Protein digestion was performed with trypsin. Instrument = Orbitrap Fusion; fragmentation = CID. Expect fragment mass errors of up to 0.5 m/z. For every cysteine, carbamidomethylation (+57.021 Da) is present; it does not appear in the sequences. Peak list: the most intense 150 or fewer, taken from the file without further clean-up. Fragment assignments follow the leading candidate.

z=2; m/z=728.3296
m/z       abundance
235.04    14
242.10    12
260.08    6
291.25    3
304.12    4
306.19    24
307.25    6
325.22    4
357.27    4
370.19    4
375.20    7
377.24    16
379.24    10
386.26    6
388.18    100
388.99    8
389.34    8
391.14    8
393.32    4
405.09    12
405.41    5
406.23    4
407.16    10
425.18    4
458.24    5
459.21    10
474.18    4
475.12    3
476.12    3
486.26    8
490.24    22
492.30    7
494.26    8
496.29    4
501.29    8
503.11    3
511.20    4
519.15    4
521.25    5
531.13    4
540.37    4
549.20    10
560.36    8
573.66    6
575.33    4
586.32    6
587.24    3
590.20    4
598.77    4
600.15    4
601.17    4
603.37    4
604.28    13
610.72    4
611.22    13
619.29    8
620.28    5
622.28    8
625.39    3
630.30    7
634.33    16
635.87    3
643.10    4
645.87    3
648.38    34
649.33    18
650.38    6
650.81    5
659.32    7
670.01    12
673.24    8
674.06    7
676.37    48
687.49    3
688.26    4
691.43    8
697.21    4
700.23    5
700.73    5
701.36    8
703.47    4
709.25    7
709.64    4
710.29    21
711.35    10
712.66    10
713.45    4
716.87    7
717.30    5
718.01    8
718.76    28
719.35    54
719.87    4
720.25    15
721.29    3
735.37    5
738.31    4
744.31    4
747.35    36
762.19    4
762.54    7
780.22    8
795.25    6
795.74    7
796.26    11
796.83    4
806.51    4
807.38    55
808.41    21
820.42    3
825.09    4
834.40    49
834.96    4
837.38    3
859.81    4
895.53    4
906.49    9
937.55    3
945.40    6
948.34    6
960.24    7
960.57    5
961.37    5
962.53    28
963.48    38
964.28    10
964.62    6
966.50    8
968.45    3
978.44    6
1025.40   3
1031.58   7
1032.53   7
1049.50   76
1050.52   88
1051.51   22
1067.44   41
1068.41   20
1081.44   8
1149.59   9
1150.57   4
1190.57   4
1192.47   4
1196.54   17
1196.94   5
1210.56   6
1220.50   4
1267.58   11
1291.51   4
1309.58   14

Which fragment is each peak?
y3+ +EVK at 375.20 | y4+ +D at 490.24 | y5+ +E at 619.29 | y6+ +G at 676.37 | y7+ +A at 747.35 | y8+ +S at 834.40 | y9+ +Q at 962.53 | y10+ +S at 1049.50 | y11+ +F at 1196.54 | y12+ +A at 1267.58 | y12++ at 634.33 | b3+ +TSA at 260.08 | b4+ +F at 407.16 | b5+ +S at 494.26 | b6+ +Q at 622.28 | b7+ +S at 709.25 | b9+ +AG at 837.38 | b10+ +E at 966.50 | b11+ +D at 1081.44 | b12+ +E at 1210.56 | b13+ +V at 1309.58 | y3-H2O+ at 357.27 | y6-NH3+ at 659.32 | y9-NH3+ at 945.40 | b3-H2O+ at 242.10 | b6-H2O+ at 604.28 | b9-NH3+ at 820.42 | b12-H2O+ at 1192.47 | a4+ at 379.24 | p-H2O++ at 719.35

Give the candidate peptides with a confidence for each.
TSAFSQSAGEDEVK, almost certain

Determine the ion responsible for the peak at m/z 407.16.
The ion b4+ gives the peak at m/z 407.16; it corresponds to the first 4 residues (TSAF), charge 1+.

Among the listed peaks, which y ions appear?
y3, y4, y5, y6, y7, y8, y9, y10, y11 and y12.

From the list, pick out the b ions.
b3, b4, b5, b6, b7, b9, b10, b11, b12 and b13.

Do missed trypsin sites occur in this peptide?
Zero.